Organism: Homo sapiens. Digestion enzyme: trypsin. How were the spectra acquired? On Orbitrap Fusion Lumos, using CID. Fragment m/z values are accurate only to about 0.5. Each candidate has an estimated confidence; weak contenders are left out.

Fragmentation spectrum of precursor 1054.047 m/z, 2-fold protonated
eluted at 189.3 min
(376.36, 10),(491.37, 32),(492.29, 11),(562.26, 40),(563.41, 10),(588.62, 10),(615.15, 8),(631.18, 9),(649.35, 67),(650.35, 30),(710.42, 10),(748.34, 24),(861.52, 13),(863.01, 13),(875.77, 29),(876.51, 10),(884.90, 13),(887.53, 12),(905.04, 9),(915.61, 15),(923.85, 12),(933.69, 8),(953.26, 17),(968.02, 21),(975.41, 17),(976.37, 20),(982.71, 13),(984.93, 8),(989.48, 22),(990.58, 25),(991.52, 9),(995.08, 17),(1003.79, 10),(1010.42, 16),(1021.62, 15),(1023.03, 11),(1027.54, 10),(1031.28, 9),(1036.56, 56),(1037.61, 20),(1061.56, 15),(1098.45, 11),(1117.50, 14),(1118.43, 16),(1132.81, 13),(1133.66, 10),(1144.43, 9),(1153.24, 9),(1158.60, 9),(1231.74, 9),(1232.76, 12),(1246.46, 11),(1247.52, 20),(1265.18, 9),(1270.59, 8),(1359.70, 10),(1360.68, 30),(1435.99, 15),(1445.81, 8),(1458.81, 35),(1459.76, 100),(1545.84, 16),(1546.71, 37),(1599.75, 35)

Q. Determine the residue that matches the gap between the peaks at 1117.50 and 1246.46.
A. The separation is 128.96, consistent with glutamate (E) at residue mass 129.04.

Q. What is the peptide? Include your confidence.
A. {"(+42.01)-AMESTATAAVAAELVSADK(+229.16)": "99%"}

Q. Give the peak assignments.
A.
| m/z | ion |
|---|---|
| 376.36 | y1 |
| 491.37 | y2 |
| 649.35 | y4 |
| 748.34 | y5 |
| 861.52 | y6 |
| 990.58 | y7 |
| 1061.56 | y8 |
| 1132.81 | y9 |
| 1231.74 | y10 |
| 876.51 | b9 |
| 975.41 | b10 |
| 1117.50 | b12 |
| 1246.46 | b13 |
| 1359.70 | b14 |
| 1458.81 | b15 |
| 615.15 | b6-H2O |
| 562.26 | y3 or b5 |
| 1545.84 | y14 or b16 |
| 492.29 | y2 isotope |
| 650.35 | y4 isotope |
| 991.52 | y7 isotope |
| 1133.66 | y9 isotope |

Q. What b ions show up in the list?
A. b9, b10, b12, b13, b14 and b15.